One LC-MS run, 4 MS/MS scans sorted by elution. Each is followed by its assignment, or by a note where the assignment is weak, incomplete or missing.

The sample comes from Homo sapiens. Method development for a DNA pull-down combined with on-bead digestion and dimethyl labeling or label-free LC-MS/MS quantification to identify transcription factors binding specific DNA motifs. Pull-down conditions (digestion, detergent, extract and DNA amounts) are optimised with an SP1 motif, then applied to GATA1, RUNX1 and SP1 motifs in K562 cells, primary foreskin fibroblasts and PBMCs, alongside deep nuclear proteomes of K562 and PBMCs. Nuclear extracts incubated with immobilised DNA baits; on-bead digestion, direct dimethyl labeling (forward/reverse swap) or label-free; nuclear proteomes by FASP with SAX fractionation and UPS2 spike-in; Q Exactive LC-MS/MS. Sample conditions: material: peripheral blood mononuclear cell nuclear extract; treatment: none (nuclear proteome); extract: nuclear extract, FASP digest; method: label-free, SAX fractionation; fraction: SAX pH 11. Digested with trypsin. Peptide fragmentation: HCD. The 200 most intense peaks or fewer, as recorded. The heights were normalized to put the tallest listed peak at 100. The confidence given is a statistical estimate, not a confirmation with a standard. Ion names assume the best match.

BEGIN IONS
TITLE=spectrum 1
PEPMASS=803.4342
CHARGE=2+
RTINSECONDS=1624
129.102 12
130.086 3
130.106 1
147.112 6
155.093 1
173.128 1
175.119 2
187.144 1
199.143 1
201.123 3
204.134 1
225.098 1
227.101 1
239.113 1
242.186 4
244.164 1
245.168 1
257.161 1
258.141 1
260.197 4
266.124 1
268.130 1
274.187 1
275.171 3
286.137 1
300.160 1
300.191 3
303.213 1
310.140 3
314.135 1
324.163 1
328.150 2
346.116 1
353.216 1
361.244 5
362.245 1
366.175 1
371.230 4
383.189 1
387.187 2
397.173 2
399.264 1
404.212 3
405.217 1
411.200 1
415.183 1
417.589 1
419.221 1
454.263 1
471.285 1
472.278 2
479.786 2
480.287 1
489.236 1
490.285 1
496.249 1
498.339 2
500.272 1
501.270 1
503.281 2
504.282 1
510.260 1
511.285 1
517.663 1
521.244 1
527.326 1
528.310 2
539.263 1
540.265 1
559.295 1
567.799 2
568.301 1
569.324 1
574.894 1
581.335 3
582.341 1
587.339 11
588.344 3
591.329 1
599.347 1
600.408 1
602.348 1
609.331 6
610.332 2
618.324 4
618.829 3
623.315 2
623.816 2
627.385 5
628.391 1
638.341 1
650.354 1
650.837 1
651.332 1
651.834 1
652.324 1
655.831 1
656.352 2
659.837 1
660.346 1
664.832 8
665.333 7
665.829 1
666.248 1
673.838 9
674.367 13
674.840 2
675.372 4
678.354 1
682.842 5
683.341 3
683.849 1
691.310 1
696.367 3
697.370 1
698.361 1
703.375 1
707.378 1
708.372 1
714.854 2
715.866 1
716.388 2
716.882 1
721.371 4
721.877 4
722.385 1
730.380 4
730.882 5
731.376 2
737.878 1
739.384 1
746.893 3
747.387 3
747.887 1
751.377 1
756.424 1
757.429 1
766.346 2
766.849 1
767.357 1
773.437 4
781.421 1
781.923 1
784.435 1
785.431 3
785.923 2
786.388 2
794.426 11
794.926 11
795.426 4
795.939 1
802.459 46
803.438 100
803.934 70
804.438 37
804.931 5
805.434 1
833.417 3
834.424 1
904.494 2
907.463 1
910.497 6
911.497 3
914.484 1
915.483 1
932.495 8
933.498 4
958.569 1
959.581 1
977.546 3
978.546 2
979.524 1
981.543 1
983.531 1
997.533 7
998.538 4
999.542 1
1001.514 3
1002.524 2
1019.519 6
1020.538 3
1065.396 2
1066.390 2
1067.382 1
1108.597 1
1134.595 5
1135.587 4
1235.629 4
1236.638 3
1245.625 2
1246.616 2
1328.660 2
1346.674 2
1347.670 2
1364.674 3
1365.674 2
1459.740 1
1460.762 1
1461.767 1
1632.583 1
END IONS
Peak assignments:
y1-H2O 129.102
y1-NH3 130.086
y1-H2O iso1 130.106
y1 147.112
internal-HS 225.098
internal-PE 227.101
internal-TH 239.113
b2 242.186
y2 260.197
internal-PET-H2O 310.140
internal-SPE 314.135
internal-SHV 324.163
internal-PET 328.150
b3-H2O 353.216
y3 361.244
y3 iso1 362.245
b3 371.230
internal-SHVS 411.200
internal-SPET 415.183
b4-H2O 454.263
b4 472.278
y4 490.285
internal-KETH 496.249
b9²⁺ 510.260
y10-NH3²⁺ 559.295
y10²⁺ 567.799
y10²⁺ iso1 568.301
y5-H2O 569.324
y5 587.339
y5 iso1 588.344
b5-H2O 591.329
b5 609.331
b5 iso1 610.332
y11²⁺ 618.324
y11²⁺ iso1 618.829
b11²⁺ 623.315
b11²⁺ iso1 623.816
y6-H2O 656.352
b12-H2O²⁺ 664.832
b12-H2O²⁺ iso1 665.333
b12-H2O²⁺ iso2 665.829
b12²⁺ 673.838
y6 674.367
y6 iso1 675.372
b6-H2O 678.354
y12²⁺ 682.842
y12²⁺ iso1 683.341
y12²⁺ iso2 683.849
b6 696.367
b6 iso1 697.370
b13-H2O²⁺ 721.371
b13-H2O²⁺ iso1 721.877
b13-H2O²⁺ iso2 722.385
b13²⁺ 730.380
b13²⁺ iso1 730.882
y13-H2O²⁺ 737.878
y13²⁺ 746.893
y7-NH3 756.424
y7-NH3 iso1 757.429
y7 773.437
parent-H2O²⁺ 794.426
parent-H2O²⁺ iso1 794.926
parent-H2O²⁺ iso2 795.426
parent²⁺ 803.438
parent²⁺ iso1 803.934
parent²⁺ iso2 804.438
a7 805.434
b7 833.417
b7 iso1 834.424
a8 904.494
y8 910.497
y8 iso1 911.497
b8-H2O 914.484
b8-NH3 915.483
b8 932.495
b8 iso1 933.498
y9-H2O 979.524
y9 997.533
y9 iso1 998.538
y9 iso2 999.542
b9-H2O 1001.514
b9-H2O iso1 1002.524
b9 1019.519
y10 1134.595
y11 1235.629
y11 iso1 1236.638
b11 1245.625
b12-H2O 1328.660
b12 1346.674
y12-NH3 1347.670
y12 1364.674
y12 iso1 1365.674
b13 1459.740
Proposed peptide: LKETHSHVSPETIK [almost certain]
PTMs: none
Monoisotopic mass: 1604.8522 Da
Backbone bonds with an ion: 13 of 13
Organism: Homo sapiens

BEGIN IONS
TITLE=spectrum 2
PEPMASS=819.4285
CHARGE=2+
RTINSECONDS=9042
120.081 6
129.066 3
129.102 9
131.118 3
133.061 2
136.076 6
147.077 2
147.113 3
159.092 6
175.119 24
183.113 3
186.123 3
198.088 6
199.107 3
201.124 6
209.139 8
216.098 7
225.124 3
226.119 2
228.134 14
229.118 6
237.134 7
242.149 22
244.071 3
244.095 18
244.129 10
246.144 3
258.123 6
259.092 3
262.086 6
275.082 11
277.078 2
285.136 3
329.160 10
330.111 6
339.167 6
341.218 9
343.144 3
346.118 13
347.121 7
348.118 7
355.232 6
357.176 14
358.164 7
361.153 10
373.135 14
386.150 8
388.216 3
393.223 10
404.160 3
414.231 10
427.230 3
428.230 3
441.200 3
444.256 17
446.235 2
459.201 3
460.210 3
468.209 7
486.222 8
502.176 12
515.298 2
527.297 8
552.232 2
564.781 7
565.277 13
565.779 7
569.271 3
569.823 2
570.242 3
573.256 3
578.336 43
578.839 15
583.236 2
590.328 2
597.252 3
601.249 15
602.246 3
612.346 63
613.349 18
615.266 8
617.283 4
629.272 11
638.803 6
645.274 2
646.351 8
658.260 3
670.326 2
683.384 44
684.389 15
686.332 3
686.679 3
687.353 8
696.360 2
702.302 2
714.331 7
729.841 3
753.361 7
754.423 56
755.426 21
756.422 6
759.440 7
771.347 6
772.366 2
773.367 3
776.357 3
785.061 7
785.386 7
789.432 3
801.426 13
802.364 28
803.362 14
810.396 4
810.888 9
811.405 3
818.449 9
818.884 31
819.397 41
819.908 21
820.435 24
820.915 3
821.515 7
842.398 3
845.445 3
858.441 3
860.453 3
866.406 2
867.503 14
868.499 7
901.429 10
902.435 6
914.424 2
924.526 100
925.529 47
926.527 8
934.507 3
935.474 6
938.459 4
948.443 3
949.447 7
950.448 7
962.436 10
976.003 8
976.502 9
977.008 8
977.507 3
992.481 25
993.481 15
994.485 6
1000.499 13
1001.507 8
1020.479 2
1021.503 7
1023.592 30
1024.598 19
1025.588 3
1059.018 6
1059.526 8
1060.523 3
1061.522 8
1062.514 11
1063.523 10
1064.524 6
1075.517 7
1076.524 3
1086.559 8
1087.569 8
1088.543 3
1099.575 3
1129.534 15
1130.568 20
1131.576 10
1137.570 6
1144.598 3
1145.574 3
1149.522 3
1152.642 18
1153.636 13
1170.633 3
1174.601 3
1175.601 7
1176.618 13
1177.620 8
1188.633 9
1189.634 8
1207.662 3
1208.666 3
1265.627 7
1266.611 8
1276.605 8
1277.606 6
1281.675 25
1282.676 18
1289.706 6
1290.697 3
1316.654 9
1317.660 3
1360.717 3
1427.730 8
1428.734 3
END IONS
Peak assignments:
y1 175.119
a2 201.124
b2 229.118
internal-GLA 242.149
b3-H2O 339.167
internal-VGLA 341.218
b3 357.176
internal-N[Deamidated]QE 373.135
y4-NH3 427.230
y4 444.256
b4-H2O 468.209
b4 486.222
internal-N[Deamidated]QEE 502.176
y5 515.298
b5-H2O 597.252
y6 612.346
y6 iso1 613.349
b5 615.266
y7 683.384
y7 iso1 684.389
a6 686.332
y14-H2O²⁺ 696.360
b6 714.331
y8 754.423
y8 iso1 755.426
b7 771.347
y9 867.503
y9 iso1 868.499
y10 924.526
y10 iso1 925.529
y10 iso2 926.527
y11 1023.592
y11 iso1 1024.598
y12 1152.642
y12 iso1 1153.636
y13 1281.675
y13 iso1 1282.676
Proposed peptide: IN[Deamidated]QEEVGLAAPAPTAR [more likely than not]; else INQ[Deamidated]EEVGLAAPAPTAR [less likely]
The peaks do not settle the modification site.
Organism: Homo sapiens

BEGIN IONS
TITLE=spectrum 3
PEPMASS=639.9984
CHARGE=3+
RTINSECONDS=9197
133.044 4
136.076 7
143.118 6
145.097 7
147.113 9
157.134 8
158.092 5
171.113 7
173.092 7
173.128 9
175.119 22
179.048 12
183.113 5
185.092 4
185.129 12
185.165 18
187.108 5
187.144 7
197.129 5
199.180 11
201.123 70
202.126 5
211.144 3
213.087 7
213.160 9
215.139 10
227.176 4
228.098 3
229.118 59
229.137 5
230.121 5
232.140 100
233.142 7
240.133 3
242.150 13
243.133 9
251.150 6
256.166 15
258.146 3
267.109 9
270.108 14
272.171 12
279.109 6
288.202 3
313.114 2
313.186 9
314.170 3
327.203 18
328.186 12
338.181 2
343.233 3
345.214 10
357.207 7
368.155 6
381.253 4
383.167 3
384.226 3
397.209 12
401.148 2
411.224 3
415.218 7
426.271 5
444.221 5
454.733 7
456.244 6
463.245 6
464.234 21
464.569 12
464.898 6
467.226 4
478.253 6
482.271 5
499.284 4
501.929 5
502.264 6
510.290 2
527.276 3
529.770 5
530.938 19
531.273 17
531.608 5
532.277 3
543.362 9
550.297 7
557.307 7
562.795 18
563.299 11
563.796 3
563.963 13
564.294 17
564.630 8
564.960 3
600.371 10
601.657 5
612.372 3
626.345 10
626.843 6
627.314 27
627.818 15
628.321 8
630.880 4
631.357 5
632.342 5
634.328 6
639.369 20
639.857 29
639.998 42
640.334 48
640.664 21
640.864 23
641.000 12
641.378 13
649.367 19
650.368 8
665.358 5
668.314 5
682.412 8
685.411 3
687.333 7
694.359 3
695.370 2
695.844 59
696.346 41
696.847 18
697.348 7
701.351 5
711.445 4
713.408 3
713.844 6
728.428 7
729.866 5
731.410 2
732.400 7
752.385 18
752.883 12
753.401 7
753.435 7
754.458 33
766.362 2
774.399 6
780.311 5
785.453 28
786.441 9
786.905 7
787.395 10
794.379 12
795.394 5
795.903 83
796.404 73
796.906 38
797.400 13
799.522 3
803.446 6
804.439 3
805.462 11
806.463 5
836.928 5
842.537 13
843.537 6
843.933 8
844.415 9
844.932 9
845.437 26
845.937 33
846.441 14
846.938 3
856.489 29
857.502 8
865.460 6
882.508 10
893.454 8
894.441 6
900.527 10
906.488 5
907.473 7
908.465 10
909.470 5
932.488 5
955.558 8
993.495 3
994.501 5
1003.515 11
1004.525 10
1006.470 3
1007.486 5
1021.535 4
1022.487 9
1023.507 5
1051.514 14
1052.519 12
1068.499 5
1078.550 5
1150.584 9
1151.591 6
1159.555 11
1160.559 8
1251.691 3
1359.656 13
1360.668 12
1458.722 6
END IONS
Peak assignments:
y1-NH3 158.092
y1 175.119
internal-PD-CO 185.092
internal-LV-CO 185.165
internal-VS 187.108
a2 201.123
a2 iso1 202.126
internal-LP 211.144
internal-PD 213.087
internal-LV 213.160
b2 229.118
b2 iso1 230.121
y2 232.140
y2 iso1 233.142
internal-LH 251.150
internal-HE 267.109
internal-PDG 270.108
b3 328.186
internal-SLH 338.181
y6²⁺ 357.207
b4-H2O 397.209
b4 415.218
y4 444.221
y8-NH3²⁺ 454.733
y8²⁺ 463.245
internal-SLHE 467.226
internal-PDRL 482.271
b5-H2O 510.290
y9²⁺ 527.276
y14³⁺ 530.938
y14³⁺ iso1 531.273
y14³⁺ iso2 531.608
y5 557.307
y10²⁺ 562.795
y10²⁺ iso1 563.299
y10²⁺ iso2 563.796
y15³⁺ 563.963
y15³⁺ iso1 564.294
y15³⁺ iso2 564.630
y15³⁺ iso3 564.960
y16³⁺ 601.657
y11²⁺ 627.314
y11²⁺ iso1 627.818
y11²⁺ iso2 628.321
parent-NH3³⁺ 634.328
parent³⁺ 639.998
parent³⁺ iso1 640.334
parent³⁺ iso2 640.664
parent³⁺ iso3 641.000
b6 665.358
y12-NH3²⁺ 687.333
y12²⁺ 695.844
y12²⁺ iso1 696.346
y12²⁺ iso2 696.847
y12²⁺ iso3 697.348
y6 713.408
y13²⁺ 752.385
y13²⁺ iso1 752.883
y14-H2O²⁺ 786.905
y14-NH3²⁺ 787.395
y14²⁺ 795.903
y14²⁺ iso1 796.404
y14²⁺ iso2 796.906
y15-NH3²⁺ 836.928
b15²⁺ 843.933
y15²⁺ 845.437
y15²⁺ iso1 845.937
y15²⁺ iso2 846.441
y15²⁺ iso3 846.938
y8-H2O 907.473
y8-NH3 908.465
y8-NH3 iso1 909.470
b9 993.495
Proposed peptide: DLVSLHEAQPDRLPDGR [almost certain]
PTMs: none
Monoisotopic mass: 1916.9704 Da
Backbone bonds with an ion: 14 of 16
Organism: Homo sapiens

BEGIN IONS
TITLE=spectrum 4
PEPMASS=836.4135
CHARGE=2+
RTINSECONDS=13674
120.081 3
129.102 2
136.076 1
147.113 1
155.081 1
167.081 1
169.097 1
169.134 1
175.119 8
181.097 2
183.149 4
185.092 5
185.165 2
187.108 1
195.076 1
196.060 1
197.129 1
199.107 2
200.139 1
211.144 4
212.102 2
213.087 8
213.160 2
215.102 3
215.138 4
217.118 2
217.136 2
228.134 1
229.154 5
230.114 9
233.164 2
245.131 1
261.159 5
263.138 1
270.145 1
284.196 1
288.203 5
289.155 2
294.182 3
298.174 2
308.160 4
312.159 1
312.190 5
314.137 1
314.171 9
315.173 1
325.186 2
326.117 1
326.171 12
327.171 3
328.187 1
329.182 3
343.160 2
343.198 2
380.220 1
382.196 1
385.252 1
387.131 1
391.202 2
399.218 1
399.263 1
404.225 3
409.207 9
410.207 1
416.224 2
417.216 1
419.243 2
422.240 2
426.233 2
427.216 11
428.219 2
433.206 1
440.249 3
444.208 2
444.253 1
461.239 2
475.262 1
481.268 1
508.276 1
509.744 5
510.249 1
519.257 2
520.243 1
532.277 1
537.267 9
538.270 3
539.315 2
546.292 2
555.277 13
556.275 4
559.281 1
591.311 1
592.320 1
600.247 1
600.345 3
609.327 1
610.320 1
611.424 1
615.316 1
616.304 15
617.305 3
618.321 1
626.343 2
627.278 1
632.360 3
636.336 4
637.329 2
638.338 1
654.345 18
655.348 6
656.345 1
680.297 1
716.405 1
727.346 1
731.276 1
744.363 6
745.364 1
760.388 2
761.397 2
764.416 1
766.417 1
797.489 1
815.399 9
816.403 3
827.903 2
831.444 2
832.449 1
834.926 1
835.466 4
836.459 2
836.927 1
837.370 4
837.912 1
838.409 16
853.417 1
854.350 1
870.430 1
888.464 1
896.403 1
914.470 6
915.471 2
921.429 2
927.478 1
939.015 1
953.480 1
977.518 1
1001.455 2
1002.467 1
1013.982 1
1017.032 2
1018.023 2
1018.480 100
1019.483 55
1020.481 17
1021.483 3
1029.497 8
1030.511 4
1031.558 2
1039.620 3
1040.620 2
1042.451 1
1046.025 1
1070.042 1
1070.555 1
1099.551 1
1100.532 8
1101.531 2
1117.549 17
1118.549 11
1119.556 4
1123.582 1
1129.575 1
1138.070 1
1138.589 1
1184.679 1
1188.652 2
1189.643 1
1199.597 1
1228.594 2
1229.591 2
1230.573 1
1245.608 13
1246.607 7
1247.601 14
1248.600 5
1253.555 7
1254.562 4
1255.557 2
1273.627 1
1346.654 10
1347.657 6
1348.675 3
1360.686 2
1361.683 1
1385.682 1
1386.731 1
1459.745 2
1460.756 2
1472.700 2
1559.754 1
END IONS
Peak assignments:
internal-VP-CO 169.134
y1 175.119
internal-PL-CO 183.149
a2 185.092
b2-H2O 195.076
internal-VP 197.129
internal-QV-CO 200.139
internal-PL 211.144
internal-TQ-H2O 212.102
b2 213.087
internal-LT 215.138
internal-MI-CO 217.136
internal-QV 228.134
internal-TQ 230.114
internal-MI 245.131
y2 288.203
internal-PLT-H2O 294.182
a3 298.174
b3-H2O 308.160
internal-PLT 312.190
internal-QVP 325.186
b3 326.171
b3 iso1 327.171
internal-TQV 329.182
internal-ENV 343.160
internal-LTQ 343.198
internal-PC[Carbamidomethyl]E 387.131
b4-H2O 409.207
b4-H2O iso1 410.207
y3 419.243
internal-TQVP 426.233
b4 427.216
b4 iso1 428.219
internal-PLTQ 440.249
y8²⁺ 509.744
y8²⁺ iso1 510.249
b5-H2O 537.267
b5-H2O iso1 538.270
internal-PLTQV 539.315
b5 555.277
b5 iso1 556.275
y9²⁺ 559.281
internal-PC[Carbamidomethyl]ENV 600.247
y5 632.360
b6-H2O 636.336
b6 654.345
b6 iso1 655.348
y6 761.397
parent-NH3²⁺ 827.903
y7 921.429
y8-NH3 1001.455
y8-NH3 iso1 1002.467
y8 1018.480
y8 iso1 1019.483
y8 iso2 1020.481
y8 iso3 1021.483
y9 1117.549
y9 iso1 1118.549
y9 iso2 1119.556
y10 1245.608
y10 iso1 1246.607
y11 1346.654
y11 iso1 1347.657
y12 1459.745
y12 iso1 1460.756
Proposed peptide: DPLTQVPC[Carbamidomethyl]ENVMIR [almost certain]
PTMs: carbamidomethylation on C8
Monoisotopic mass: 1670.8120 Da
Backbone bonds with an ion: 11 of 13
Organism: Homo sapiens